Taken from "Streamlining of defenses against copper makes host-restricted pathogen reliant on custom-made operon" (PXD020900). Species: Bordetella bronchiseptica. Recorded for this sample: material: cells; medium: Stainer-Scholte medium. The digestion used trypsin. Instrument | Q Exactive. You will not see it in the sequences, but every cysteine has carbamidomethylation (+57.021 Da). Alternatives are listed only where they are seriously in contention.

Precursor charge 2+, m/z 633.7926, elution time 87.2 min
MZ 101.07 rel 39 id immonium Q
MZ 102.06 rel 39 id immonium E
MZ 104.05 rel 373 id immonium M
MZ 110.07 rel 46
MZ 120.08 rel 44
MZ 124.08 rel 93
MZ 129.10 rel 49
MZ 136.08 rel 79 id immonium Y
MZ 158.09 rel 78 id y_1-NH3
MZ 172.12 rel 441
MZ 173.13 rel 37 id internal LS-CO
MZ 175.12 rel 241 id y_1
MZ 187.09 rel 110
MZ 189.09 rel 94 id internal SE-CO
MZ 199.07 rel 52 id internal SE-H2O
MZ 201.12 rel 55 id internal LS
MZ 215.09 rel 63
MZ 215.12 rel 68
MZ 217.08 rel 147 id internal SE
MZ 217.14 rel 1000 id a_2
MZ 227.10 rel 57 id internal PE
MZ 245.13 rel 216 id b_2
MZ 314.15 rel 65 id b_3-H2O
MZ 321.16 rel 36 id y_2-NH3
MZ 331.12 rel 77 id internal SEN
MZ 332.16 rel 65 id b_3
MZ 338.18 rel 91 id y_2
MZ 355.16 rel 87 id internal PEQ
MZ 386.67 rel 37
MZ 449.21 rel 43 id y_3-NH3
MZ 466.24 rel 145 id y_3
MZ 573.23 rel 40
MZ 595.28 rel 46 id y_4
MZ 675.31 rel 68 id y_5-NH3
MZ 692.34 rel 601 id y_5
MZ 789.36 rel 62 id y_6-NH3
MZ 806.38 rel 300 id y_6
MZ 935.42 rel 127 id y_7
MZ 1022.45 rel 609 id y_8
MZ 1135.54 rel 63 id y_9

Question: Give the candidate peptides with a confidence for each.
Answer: MLSENPEQYR, probability 99%

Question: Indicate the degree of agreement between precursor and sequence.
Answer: Taking 633.7928 as the calculated m/z, the error equals -0.3 ppm.